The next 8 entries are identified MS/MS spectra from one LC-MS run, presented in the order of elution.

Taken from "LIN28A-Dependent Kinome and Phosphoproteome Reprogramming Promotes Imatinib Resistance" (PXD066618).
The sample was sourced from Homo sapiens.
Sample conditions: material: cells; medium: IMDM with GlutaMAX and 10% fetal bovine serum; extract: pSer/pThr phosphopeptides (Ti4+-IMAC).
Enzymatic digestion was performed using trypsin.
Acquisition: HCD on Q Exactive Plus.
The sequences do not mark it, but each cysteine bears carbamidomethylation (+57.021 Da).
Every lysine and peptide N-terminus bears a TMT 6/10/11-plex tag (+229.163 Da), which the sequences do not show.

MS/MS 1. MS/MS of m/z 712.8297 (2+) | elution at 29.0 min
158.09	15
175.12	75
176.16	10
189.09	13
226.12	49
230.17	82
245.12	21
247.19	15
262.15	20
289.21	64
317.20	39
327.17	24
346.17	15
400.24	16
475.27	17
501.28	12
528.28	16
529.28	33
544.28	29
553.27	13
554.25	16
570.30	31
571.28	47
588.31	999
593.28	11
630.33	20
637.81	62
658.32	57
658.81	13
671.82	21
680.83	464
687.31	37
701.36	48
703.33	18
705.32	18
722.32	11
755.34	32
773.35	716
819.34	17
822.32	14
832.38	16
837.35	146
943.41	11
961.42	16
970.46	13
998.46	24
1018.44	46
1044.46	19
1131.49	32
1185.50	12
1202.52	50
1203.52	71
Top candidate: SM[Oxidation]EEDPQTSR
Confidence: very strong, 99%
Backbone bonds with an ion: 7 of 9; Protein: DNA-dependent protein kinase catalytic subunit (PRKDC, P78527)
What each peak is:
ion	m/z
y1-NH3+	158.09
y1+	175.12
internal-TS	189.09
internal-PQ	226.12
whole tag	230.17
y2-NH3+	245.12
y2+	262.15
a1+	289.21
b1+	317.20
internal-PQT	327.17
y3-NH3+	346.17
b2-CH4SO+	400.24
b3-CH4SO+	529.28
y5-H2O+	570.30
y5-NH3+	571.28
y5+	588.31
b3+	593.28
b4-CH4SO+	658.32
parent-CH4SO++	680.83
y6+	703.33
b4+	722.32
b5-CH4SO+	773.35
b5-H2O+	819.34
y7+	832.38
b5+	837.35
y8-H2O+	943.41
y8+	961.42
b7-CH4SO+	998.46
b7-H2O+	1044.46

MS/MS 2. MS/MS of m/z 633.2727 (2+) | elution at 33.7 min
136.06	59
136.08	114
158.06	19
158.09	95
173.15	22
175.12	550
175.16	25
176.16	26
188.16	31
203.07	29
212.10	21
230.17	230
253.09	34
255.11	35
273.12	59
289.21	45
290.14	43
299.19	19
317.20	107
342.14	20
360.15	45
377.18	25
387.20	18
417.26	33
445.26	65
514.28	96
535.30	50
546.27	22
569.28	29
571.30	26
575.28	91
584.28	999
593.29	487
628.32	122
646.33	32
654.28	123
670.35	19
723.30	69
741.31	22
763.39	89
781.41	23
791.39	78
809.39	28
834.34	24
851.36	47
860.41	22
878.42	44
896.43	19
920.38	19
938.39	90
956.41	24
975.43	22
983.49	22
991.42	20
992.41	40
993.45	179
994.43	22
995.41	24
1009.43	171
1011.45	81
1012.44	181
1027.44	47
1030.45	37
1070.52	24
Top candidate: SQS[Phospho]GGYSDR
Confidence: very strong, 99%
Backbone bonds with an ion: 6 of 8; Protein: Cold-inducible RNA-binding protein (CIRBP, Q14011)
What each peak is:
ion	m/z
immonium Y	136.08
y1-NH3+	158.09
y1+	175.12
internal-SD	203.07
whole tag	230.17
y2-NH3+	273.12
a1+	289.21
y2+	290.14
b1+	317.20
y3-NH3+	360.15
y3+	377.18
a2+	417.26
b2+	445.26
b3-H3PO4+	514.28
b4-H3PO4+	571.30
parent-H3PO4++	584.28
b5-H3PO4+	628.32
y6+	654.28
y7-H3PO4+	723.30
b6-H3PO4+	791.39
y8-H3PO4+	851.36
b7-H3PO4+	878.42
b8-H3PO4+	993.45

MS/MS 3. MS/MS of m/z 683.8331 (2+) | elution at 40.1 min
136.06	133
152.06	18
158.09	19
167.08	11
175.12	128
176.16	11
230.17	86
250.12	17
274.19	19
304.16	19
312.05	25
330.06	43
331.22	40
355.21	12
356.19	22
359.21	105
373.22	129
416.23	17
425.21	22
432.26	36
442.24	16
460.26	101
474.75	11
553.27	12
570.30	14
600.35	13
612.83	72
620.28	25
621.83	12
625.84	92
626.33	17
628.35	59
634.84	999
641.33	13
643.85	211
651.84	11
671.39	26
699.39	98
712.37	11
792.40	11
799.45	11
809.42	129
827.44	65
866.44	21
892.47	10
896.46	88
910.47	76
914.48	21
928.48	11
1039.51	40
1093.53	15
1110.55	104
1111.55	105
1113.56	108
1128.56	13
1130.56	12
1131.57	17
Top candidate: ETPAAQS[Phospho]PTR
Confidence: very strong, 98%
Backbone bonds with an ion: 7 of 9; Protein: Smoothelin (SMTN, P53814)
What each peak is:
ion	m/z
y1-NH3+	158.09
y1+	175.12
whole tag	230.17
a1+	331.22
y3-H2O+	355.21
y3-NH3+	356.19
b1+	359.21
y3+	373.22
a2+	432.26
y4-H3PO4+	442.24
b2+	460.26
y5-H3PO4+	570.30
a4+	600.35
b4+	628.35
parent-H3PO4++	634.84
y6-H3PO4+	641.33
a5+	671.39
b5+	699.39
y7-H3PO4+	712.37
a6+	799.45
b6+	827.44
b7-H3PO4+	896.46
y9-H3PO4+	910.47

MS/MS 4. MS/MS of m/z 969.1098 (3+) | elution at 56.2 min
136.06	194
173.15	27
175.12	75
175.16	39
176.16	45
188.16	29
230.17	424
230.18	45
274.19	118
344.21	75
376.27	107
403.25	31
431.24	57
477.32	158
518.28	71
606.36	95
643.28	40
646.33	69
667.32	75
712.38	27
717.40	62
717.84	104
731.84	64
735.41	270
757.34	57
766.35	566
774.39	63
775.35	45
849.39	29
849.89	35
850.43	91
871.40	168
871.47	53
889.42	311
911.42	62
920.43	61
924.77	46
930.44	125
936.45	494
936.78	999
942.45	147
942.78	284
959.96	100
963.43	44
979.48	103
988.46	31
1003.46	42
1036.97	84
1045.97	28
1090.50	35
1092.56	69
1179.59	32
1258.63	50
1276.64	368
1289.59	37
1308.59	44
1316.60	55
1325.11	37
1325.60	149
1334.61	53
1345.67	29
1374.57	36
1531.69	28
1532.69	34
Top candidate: NSSQQDNSSRES[Phospho]PSLEDEETK
Confidence: very strong, 99%
Backbone bonds with an ion: 19 of 20; Protein: Remodeling and spacing factor 1 (RSF1, Q96T23)
What each peak is:
ion	m/z
whole tag	230.17
b1+	344.21
y1+	376.27
a2+	403.25
b2+	431.24
y2+	477.32
b3+	518.28
y3+	606.36
b4+	646.33
b10++	667.32
y4-H2O+	717.40
b11++	731.84
y4+	735.41
b12-H3PO4++	766.35
b5+	774.39
y5+	850.43
b6+	889.42
parent-H3PO4+++	936.45
parent-H3PO4+++ isotope	936.78
y15-H3PO4++	959.96
parent-NH3+++	963.43
y6+	979.48
b7+	1003.46
b17-H3PO4++	1036.97
b8+	1090.50
y7+	1092.56
y8+	1179.59
y9-H2O+	1258.63
y9+	1276.64
b10-NH3+	1316.60
y10-H3PO4+	1345.67
b12-H3PO4+	1531.69
b12-H3PO4+ isotope	1532.69

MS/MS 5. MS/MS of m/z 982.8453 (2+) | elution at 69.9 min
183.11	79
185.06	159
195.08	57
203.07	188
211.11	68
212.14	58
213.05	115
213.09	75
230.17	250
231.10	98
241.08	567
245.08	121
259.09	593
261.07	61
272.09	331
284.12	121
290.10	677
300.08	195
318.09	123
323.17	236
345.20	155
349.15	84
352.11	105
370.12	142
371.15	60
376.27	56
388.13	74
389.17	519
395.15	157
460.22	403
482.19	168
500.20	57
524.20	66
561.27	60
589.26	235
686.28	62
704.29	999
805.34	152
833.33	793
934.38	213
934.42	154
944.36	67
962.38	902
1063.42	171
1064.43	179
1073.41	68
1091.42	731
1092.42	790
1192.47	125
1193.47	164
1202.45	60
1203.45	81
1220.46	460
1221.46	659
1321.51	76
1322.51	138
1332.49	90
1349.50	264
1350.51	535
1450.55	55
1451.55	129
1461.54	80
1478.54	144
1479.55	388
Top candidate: DDEDEEEEEEVS[Phospho]DS
Confidence: very strong, 98%
Backbone bonds with an ion: 10 of 13; Protein: Smad nuclear-interacting protein 1 (SNIP1, Q8TAD8)
What each peak is:
ion	m/z
y2-H2O+	203.07
whole tag	230.17
internal-EE-CO	231.10
internal-EE-H2O	241.08
internal-DE	245.08
internal-EE	259.09
y3-H3PO4+	290.10
b1+	345.20
internal-EEE-H2O	370.12
internal-EEE	388.13
y4-H3PO4+	389.17
b2+	460.22
a3+	561.27
b3+	589.26
b4-H2O+	686.28
b4+	704.29
a5+	805.34
b5+	833.33
a6+	934.38
b6-H2O+	944.36
b6+	962.38
a7+	1063.42
a7+ isotope	1064.43
b7-H2O+	1073.41
b7+	1091.42
b7+ isotope	1092.42
a8+	1192.47
a8+ isotope	1193.47
b8-H2O+	1202.45
b8-H2O+ isotope	1203.45
b8+	1220.46
b8+ isotope	1221.46
a9+	1321.51
b9+	1349.50
a10+	1450.55
b10+	1478.54

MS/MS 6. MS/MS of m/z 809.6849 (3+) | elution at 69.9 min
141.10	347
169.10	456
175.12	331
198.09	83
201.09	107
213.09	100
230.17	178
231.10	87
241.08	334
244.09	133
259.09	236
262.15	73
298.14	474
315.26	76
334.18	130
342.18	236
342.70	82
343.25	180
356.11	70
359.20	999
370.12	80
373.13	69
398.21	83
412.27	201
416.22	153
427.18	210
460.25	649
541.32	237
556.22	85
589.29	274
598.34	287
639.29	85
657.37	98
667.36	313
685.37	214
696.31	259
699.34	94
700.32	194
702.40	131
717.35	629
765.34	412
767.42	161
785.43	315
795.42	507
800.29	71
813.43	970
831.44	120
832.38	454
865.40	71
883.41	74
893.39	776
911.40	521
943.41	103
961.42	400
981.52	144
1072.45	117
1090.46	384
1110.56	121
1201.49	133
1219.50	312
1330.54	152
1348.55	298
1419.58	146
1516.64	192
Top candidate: LS[Phospho]EGSQPAEEEEDQETPSR
Confidence: very strong, 99%
Backbone bonds with an ion: 16 of 18; Protein: Apoptotic chromatin condensation inducer in the nucleus (ACIN1, Q9UKV3)
What each peak is:
ion	m/z
internal-PA-CO	141.10
internal-PA	169.10
y1+	175.12
internal-AE	201.09
internal-ET-H2O	213.09
whole tag	230.17
internal-ET	231.10
internal-EE-H2O	241.08
internal-DQ	244.09
internal-EE	259.09
y2+	262.15
internal-PAE	298.14
a1+	315.26
y3-NH3+	342.18
b1+	343.25
y3+	359.20
internal-EDQ	373.13
b2-H3PO4+	412.27
internal-PAEE	427.18
y4+	460.25
b3-H3PO4+	541.32
internal-PAEEE	556.22
y5+	589.29
b4-H3PO4+	598.34
b3+	639.29
b5-H3PO4+	685.37
b4+	696.31
y6-H2O+	699.34
y6-NH3+	700.32
y6+	717.35
b5-H2O+	765.34
b6-H3PO4+	813.43
y7+	832.38
a6+	883.41
b6-H2O+	893.39
b6+	911.40
y8-H2O+	943.41
y8+	961.42
b8-H3PO4+	981.52
y9-H2O+	1072.45
y9+	1090.46
b9-H3PO4+	1110.56
y10-H2O+	1201.49
y10+	1219.50
y11-H2O+	1330.54
y11+	1348.55
y12+	1419.58
y13+	1516.64

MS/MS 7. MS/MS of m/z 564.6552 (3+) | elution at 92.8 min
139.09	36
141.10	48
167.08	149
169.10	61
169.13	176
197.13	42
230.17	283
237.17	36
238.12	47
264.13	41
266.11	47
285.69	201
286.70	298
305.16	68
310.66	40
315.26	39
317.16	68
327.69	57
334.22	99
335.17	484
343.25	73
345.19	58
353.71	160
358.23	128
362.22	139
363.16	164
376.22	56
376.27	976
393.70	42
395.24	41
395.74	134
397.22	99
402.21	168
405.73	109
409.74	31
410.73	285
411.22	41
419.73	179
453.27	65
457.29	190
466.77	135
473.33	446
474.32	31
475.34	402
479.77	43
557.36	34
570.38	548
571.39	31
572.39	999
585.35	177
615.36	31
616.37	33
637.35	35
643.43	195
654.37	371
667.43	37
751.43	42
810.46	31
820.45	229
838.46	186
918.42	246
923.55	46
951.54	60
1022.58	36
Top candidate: LNQS[Phospho]PSLAPVK
Confidence: very strong, 99%
Backbone bonds with an ion: 7 of 10; Protein: Activity-dependent neuroprotector homeobox protein (ADNP, Q9H2P0)
What each peak is:
ion	m/z
internal-AP-CO	141.10
internal-AP	169.10
internal-PV-CO	169.13
internal-PV	197.13
whole tag	230.17
y3++	286.70
a1+	315.26
b1+	343.25
y1+	376.27
b2+	457.29
y2+	475.34
a3+	557.36
y3+	572.39
b3+	585.35
y4+	643.43
b4-H3PO4+	654.37
b5-H3PO4+	751.43
b6-H3PO4+	838.46
b6-H2O+	918.42
b7-H3PO4+	951.54
b8-H3PO4+	1022.58

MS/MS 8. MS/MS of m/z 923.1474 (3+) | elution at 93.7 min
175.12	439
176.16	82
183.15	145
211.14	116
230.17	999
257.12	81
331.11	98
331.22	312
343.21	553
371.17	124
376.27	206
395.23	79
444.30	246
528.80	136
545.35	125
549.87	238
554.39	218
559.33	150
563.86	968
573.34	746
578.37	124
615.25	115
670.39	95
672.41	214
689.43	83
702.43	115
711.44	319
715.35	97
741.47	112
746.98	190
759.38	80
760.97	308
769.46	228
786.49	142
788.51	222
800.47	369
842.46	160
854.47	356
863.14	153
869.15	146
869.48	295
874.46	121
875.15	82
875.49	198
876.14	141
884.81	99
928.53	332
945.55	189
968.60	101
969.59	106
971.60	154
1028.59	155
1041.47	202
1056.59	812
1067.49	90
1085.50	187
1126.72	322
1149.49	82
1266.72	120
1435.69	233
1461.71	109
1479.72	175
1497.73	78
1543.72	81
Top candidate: TLEPVKPPTVPNDYM[Oxidation]TS[Phospho]PAR
Confidence: strong, 90%
Not ruled out: TLEPVKPPTVPNDYM[Oxidation]T[Phospho]SPAR, very weak, 5%
Localization is not certain.
Backbone bonds with an ion: 10 of 19; Protein: Abl interactor 1 (ABI1, Q8IZP0)
What each peak is (best match):
ion	m/z
y1+	175.12
whole tag	230.17
b1+	331.22
y3+	343.21
internal-PPTV	395.23
b2+	444.30
a3+	545.35
internal-PVK	554.39
b6++	563.86
b3+	573.34
b4+	670.39
b9-H2O++	702.43
b9++	711.44
a5+	741.47
b10++	760.97
b5+	769.46
b6+	1126.72
y10-H3PO4+	1149.49
y14-H3PO4+	1543.72